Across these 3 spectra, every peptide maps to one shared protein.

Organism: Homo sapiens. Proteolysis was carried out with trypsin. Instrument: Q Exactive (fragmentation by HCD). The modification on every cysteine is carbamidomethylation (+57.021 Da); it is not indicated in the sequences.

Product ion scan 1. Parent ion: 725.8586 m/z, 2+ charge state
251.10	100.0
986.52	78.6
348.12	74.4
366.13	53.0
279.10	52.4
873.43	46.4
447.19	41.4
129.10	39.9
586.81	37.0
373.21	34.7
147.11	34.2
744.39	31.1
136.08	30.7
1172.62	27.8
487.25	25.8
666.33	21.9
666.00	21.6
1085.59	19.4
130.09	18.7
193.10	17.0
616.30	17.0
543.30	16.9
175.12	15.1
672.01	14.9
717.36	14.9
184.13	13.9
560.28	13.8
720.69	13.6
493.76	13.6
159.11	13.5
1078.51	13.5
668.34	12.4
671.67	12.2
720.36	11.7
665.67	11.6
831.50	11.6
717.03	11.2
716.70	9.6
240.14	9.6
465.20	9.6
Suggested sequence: DYSVLEKENPEK (99%)
Fragment matches: {"a2": 251.10, "y8": 986.52, "b3-H2O": 348.12, "b3": 366.13, "b2": 279.10, "y7": 873.43, "b4-H2O": 447.19, "y1-H2O": 129.10, "y10 2+": 586.81, "y3": 373.21, "y1": 147.11, "y6": 744.39, "imm. Y": 136.08, "y10": 1172.62, "y4": 487.25, "y9": 1085.59, "y1-NH3": 130.09, "y5": 616.30, "y9 2+": 543.30, "y8 2+": 493.76, "b9": 1078.51, "y11 2+": 668.34, "b4": 465.20}

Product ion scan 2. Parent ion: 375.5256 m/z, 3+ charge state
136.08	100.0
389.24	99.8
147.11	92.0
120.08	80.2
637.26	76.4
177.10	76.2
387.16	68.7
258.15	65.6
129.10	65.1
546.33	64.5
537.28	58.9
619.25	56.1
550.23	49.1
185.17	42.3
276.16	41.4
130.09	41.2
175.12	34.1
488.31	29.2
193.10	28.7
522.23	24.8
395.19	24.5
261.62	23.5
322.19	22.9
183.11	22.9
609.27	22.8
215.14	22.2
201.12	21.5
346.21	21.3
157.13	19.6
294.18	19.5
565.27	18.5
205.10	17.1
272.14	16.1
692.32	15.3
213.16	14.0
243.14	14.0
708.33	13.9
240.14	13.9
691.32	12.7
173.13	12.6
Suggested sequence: DRDYSVLEK (99%)
Fragment matches: {"imm. Y": 136.08, "y3": 389.24, "y1": 147.11, "b5": 637.26, "b3": 387.16, "y2-H2O": 258.15, "y1-H2O": 129.10, "b5-H2O": 619.25, "b4": 550.23, "internal-VL-CO": 185.17, "y2": 276.16, "y1-NH3": 130.09, "y4": 488.31, "a4": 522.23, "a5": 609.27, "internal-LE-CO": 215.14, "b2": 272.14, "internal-VL": 213.16, "internal-LE": 243.14}

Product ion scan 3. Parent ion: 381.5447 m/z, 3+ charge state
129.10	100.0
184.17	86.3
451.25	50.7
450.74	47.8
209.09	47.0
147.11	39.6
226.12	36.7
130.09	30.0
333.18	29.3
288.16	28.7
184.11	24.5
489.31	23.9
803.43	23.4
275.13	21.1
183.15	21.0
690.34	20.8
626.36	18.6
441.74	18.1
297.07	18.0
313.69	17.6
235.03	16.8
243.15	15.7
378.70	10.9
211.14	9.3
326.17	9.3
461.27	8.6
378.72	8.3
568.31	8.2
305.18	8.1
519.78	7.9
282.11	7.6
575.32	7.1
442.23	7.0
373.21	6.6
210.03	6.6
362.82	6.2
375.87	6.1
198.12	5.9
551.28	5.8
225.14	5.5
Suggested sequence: NKPLDNKGEK (99%)
Fragment matches: {"y1-H2O": 129.10, "y8 2+ 13C": 451.25, "y8 2+": 450.74, "y1": 147.11, "b2-NH3": 226.12, "y1-NH3": 130.09, "y3": 333.18, "y5 2+": 288.16, "y7": 803.43, "y6": 690.34, "y8-H2O 2+": 441.74, "b2": 243.15, "internal-PLD": 326.17, "y4": 461.27, "b5": 568.31, "y5": 575.32, "y8-NH3 2+": 442.23, "parent-NH3 3+": 375.87, "b5-NH3": 551.28, "b2-H2O": 225.14}

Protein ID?
E3 ubiquitin-protein ligase RBBP6 (RBBP6, Q7Z6E9).